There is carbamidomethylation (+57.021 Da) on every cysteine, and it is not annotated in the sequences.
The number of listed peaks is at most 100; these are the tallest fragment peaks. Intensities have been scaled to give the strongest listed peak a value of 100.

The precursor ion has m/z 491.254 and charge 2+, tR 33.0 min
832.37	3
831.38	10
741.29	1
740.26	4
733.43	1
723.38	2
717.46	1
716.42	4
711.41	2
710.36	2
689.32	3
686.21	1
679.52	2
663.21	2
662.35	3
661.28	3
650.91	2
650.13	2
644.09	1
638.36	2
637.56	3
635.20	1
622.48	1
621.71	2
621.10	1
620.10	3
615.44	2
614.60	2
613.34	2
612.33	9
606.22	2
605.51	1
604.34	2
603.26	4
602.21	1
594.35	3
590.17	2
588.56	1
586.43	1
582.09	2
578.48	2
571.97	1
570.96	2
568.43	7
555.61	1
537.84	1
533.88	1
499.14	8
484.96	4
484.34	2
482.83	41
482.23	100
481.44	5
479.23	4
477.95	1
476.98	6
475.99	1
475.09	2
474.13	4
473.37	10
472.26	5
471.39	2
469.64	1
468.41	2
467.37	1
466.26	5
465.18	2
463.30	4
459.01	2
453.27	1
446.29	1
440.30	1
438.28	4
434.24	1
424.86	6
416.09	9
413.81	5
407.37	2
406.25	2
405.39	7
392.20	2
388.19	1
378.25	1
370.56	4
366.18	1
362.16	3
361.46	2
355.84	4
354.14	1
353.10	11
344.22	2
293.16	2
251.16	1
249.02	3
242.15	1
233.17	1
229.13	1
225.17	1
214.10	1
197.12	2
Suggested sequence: QLQIHLDD
Assignment confidence: 0.99
Modified residues: none | Molecular formula: C42H68N12O15 | Calculated mass: 980.4927 Da | Explained intensity: 42% | Bond coverage: 5 of 7
Interpreted peaks: 249.02 [y2] | 353.10 [b3-NH3] | 354.14 [b3-NH3 13C] | 362.16 [y3] | 465.18 [b4-H2O] | 466.26 [b4-NH3] | 467.37 [b4-NH3 13C] | 482.23 [precursor-H2O++] | 499.14 [y4] | 603.26 [b5-NH3] | 612.33 [y5] | 613.34 [y5 13C] | 716.42 [b6-NH3] | 717.46 [b6-NH3 13C] | 740.26 [y6] | 741.29 [y6 13C] | 831.38 [b7-NH3] | 832.37 [b7-NH3 13C]

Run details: Conditions of this sample: run type: standard; material: synthetic tryptic peptide pool. Spectra were recorded on Orbitrap Fusion ETD using CID fragmentation. The fragment scans are low resolution (about ±0.5 m/z). Origin: chemical peptide synthesis.